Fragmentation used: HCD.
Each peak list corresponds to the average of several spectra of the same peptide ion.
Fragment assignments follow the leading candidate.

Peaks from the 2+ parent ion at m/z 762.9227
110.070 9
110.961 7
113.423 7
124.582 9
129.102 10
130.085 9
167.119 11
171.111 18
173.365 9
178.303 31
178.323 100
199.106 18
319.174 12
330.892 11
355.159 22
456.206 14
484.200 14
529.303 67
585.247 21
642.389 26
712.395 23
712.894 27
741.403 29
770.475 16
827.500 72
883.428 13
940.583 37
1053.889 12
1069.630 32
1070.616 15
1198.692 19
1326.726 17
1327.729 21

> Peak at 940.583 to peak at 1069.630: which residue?
Delta = 129.047; match: glutamate (E) (residue mass 129.043).

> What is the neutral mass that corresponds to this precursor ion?
(m/z − 1.00728) × 2 = 1523.831 Da.

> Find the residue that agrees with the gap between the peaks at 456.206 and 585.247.
A residue mass of 129.043, that of glutamate (E), matches the observed gap of 129.041.

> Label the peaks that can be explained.
m/z 319.174: y3
m/z 529.303: y5
m/z 642.389: y6
m/z 770.475: y7
m/z 827.500: y8
m/z 940.583: y9
m/z 1069.630: y10
m/z 1326.726: y12
m/z 712.395: y13++
m/z 199.106: b2
m/z 456.206: b4
m/z 585.247: b5
m/z 171.111: a2
m/z 355.159: int(PEQ)
m/z 484.200: int(PEQE)
m/z 712.894: y13++ 13C
m/z 1070.616: y10 13C
m/z 1327.729: y12 13C

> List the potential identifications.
{"TPEQELGKLPLGSR": "firm, 99%"}

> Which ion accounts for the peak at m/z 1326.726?
The peak at m/z 1326.726 is the ion y12, which here means the last 12 residues (EQELGKLPLGSR), charge 1+.

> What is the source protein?
Phosphoenolpyruvate carboxylase (ppc, P00864), residues 686 to 699.

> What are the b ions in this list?
b2, b4 and b5.

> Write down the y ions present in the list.
y3, y5, y6, y7, y8, y9, y10, y12 and y13.